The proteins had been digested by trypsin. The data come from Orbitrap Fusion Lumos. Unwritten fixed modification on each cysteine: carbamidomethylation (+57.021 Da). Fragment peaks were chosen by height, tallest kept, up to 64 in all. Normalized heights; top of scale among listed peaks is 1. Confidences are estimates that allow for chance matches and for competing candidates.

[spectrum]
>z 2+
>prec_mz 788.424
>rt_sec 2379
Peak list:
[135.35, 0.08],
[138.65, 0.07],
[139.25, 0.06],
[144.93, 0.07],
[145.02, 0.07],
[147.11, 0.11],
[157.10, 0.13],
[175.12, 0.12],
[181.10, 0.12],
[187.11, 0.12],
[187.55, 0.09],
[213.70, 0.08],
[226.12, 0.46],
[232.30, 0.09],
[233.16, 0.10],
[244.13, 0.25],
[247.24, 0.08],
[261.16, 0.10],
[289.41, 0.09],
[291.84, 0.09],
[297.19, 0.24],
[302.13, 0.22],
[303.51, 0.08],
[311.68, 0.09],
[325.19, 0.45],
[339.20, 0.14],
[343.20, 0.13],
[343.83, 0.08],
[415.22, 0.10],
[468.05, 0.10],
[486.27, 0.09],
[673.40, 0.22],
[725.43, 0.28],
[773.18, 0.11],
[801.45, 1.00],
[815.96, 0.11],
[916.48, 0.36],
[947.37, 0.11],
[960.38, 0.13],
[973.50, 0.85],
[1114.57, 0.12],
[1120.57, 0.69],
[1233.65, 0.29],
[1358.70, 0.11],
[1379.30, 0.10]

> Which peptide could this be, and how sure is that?
GVSVIFGDGAGAAVLSR
Est. probability: 0.99

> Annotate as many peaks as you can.
801.45 = y9, 973.50 = y11, 1120.57 = y12, 226.12 = b3-H2O, 325.19 = b4-H2O, 916.48 = y10, 1233.65 = y13, 244.13 = b3, 673.40 = y7, 157.10 = b2, 343.20 = b4, 187.11 = internal VS, 175.12 = y1, 261.16 = internal IF, 233.16 = internal IF-CO

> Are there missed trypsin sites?
Zero missed sites.